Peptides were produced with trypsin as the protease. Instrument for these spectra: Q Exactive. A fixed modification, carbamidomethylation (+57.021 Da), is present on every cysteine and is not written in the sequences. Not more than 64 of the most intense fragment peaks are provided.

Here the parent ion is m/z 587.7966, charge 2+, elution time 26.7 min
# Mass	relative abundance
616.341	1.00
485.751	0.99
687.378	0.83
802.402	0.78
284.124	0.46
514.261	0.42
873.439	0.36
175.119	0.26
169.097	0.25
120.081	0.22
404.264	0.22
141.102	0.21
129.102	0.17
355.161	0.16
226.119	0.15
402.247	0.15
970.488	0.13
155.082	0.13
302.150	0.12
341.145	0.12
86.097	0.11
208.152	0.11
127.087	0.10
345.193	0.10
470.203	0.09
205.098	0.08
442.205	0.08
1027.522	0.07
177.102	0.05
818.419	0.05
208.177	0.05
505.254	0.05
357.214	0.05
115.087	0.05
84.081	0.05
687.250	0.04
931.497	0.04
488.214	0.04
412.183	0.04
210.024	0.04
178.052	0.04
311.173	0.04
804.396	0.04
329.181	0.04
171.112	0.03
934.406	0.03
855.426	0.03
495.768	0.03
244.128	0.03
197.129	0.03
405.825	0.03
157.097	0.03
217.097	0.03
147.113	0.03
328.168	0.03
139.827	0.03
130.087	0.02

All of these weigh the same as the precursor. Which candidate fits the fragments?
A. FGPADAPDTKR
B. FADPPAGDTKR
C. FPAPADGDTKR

A, FGPADAPDTKR.

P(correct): 99%
Fragment annotation: 84.081 -> immonium K-NH3; 120.081 -> immonium F; 127.087 -> internal GP-CO; 141.102 -> internal PA-CO; 155.082 -> internal GP; 169.097 -> internal PA; 175.119 -> y1; 177.102 -> a2; 205.098 -> b2; 226.119 -> internal GPA; 284.124 -> internal PAD; 302.150 -> b3; 341.145 -> internal GPAD; 355.161 -> internal PADA; 404.264 -> y3; 470.203 -> b5-H2O; 485.751 -> y9²⁺; 488.214 -> b5; 505.254 -> y10-H2O²⁺; 514.261 -> y10²⁺; 616.341 -> y5; 687.378 -> y6; 802.402 -> y7; 855.426 -> y8-H2O; 873.439 -> y8; 970.488 -> y9; 1027.522 -> y10